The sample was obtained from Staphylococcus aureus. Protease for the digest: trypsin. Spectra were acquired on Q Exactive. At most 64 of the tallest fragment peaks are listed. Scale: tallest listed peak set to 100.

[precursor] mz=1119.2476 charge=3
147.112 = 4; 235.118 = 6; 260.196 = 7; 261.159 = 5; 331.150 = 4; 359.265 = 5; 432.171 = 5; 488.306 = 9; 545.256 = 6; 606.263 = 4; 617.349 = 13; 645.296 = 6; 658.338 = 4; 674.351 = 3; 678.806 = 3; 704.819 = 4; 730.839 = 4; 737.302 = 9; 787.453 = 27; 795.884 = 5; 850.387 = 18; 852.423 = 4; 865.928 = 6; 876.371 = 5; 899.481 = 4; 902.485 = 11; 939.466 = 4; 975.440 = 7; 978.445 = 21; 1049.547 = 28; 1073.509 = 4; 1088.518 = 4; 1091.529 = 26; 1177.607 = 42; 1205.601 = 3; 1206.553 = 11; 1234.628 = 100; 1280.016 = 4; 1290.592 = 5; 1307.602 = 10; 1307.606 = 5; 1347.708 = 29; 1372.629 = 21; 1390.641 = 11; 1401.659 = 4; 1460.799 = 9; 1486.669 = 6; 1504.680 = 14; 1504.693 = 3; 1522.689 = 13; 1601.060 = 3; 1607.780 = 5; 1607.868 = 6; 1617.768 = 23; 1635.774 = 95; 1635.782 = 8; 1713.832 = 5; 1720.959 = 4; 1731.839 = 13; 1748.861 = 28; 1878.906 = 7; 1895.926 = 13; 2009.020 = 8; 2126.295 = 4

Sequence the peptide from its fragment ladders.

The precursor m/z of 1119.2476 at charge 3+ translates to a neutral mass of 3354.721 Da.

y series (read from the C-terminus; start 19.018, water plus a proton):
y1 147.112: +128.094 = K
y2 260.196: +113.084 = L/I
y3 359.265: +99.069 = V
y4 488.306: +129.041 = E
y5 617.349: +129.043 = E
y7 787.453: +170.104 = tentatively A + V, or G + L/I, order unknown
y8 902.485: +115.032 = D
y9 1049.547: +147.062 = F
y? 1177.607: +128.060 = tentatively Q, or A + G, order unknown
y? 1234.628: +57.021 = G
y? 1347.708: +113.080 = L/I
y? 1460.799: +113.091 = L/I
y? 1607.868: +147.069 = F
y? 1720.959: +113.091 = L/I
Subtracting the last y ion from MH+: 1634.77 = residues left unassigned

Take a proton (1.007) as the start and read the b series from the N-terminus:
b2 235.118: +234.111 = tentatively A + Y, or F + S, or H + P, order unknown
b? 606.263: +371.145 = residues left unassigned
b? 737.302: +131.039 = M
b? 850.387: +113.085 = L/I
b? 978.445: +128.058 = Q
b? 1091.529: +113.084 = L/I
b? 1206.553: +115.024 = D
b? 1307.606: +101.053 = T
b? 1522.689: +215.083 = tentatively N + T, or Q + S, order unknown
b? 1635.782: +113.093 = L/I
b? 1748.861: +113.079 = L/I
b? 1895.926: +147.065 = F
b? 2009.020: +113.094 = L/I

Reading, N- to C-terminus: [gap 234.111][gap 371.145]MLQLDT[gap 215.083]LLFLLG[gap 128.060]FD[gap 170.104]EEVLK (unresolved stretches are given as masses). L stands for leucine or isoleucine, which have the same mass.

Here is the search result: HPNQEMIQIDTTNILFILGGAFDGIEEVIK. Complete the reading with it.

234.111 Da is HP, whose residues add up to 234.112.
371.145 Da is NQE, whose residues add up to 371.144.
215.083 Da is TN, whose residues add up to 215.091.
128.060 Da is GA, whose residues add up to 128.059.
170.104 Da is GI, whose residues add up to 170.106.
Total: 3354.717 Da calculated, 3354.721 Da from the precursor.

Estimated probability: 0.99
Assignments: y1 at 147.112, b2 at 235.118, y2 at 260.196, int LF at 261.159, b3-H2O at 331.150, y3 at 359.265, int DTTN at 432.171, y4 at 488.306, b5 at 606.263, y5 at 617.349, b11-H2O(2+) at 645.296, b6 at 737.302, y7 at 787.453, b7 at 850.387, b15-H2O(2+) at 865.928, y8 at 902.485, b16-H2O(2+) at 939.466, b8 at 978.445, y9 at 1049.547, b9-H2O at 1073.509, b9 at 1091.529, y11 at 1177.607, b10 at 1206.553, y12 at 1234.628, b11 at 1307.606, y13 at 1347.708, b12-H2O at 1390.641, y14 at 1460.799, b13-H2O at 1504.680, b13 at 1522.689, a14 at 1607.780, y15 at 1607.868, b14-H2O at 1617.768, b14 at 1635.782, y16 at 1720.959, b15-NH3 at 1731.839, b15 at 1748.861, b16-NH3 at 1878.906, b16 at 1895.926, b17 at 2009.020